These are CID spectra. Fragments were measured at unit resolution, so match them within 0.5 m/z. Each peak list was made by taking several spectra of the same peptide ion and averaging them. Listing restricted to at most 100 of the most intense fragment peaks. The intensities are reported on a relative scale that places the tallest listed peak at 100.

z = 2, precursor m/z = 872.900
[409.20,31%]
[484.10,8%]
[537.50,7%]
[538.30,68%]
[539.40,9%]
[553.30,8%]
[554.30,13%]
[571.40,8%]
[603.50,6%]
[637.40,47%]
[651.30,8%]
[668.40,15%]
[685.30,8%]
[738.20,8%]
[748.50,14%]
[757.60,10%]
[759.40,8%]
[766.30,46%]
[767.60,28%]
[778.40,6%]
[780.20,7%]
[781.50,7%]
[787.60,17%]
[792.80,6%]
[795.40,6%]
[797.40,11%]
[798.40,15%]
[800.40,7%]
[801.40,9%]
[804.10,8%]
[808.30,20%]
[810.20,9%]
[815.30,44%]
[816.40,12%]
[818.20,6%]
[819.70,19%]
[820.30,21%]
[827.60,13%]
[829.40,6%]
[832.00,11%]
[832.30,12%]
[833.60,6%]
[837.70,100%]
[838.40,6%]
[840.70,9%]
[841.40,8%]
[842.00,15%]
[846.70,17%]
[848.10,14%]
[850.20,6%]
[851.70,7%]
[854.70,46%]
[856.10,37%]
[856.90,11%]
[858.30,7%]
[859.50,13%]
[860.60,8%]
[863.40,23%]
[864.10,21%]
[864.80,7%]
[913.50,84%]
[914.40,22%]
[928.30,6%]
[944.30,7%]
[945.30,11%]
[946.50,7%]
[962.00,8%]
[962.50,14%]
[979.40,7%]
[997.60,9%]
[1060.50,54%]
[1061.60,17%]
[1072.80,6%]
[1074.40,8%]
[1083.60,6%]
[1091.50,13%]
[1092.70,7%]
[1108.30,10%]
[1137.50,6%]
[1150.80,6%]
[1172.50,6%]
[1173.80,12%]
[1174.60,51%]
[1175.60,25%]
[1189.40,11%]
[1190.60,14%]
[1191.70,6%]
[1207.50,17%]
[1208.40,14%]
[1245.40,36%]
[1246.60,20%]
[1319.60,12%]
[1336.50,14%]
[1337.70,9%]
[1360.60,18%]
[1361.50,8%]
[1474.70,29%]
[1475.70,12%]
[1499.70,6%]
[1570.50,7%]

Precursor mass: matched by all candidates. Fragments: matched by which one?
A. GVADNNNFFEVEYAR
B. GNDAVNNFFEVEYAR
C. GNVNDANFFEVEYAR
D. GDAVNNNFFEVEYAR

C, that is, GNVNDANFFEVEYAR. The matched b and y ions number 17 for A, 17 for B, 21 for C and 16 for D.

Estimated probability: 0.99
Annotated peaks: y3 409.20 | y4 538.30 | y4+i 539.40 | b6-H2O 553.30 | b6-NH3 554.30 | y5 637.40 | b7 685.30 | y6 766.30 | y13-H2O(2+) 778.40 | y13(2+) 787.60 | b8-NH3 815.30 | b8-NH3+i 816.40 | b8 832.30 | parent-H2O(2+) 864.10 | y7 913.50 | y7+i 914.40 | b9 979.40 | y8 1060.50 | y8+i 1061.60 | b10-NH3 1091.50 | b10-NH3+i 1092.70 | y9 1174.60 | y9+i 1175.60 | b11-NH3 1190.60 | b11-NH3+i 1191.70 | b11 1207.50 | b11+i 1208.40 | y10 1245.40 | y10+i 1246.60 | b12-NH3 1319.60 | b12 1336.50 | b12+i 1337.70 | y11 1360.60 | y11+i 1361.50 | y12 1474.70 | y12+i 1475.70 | b13 1499.70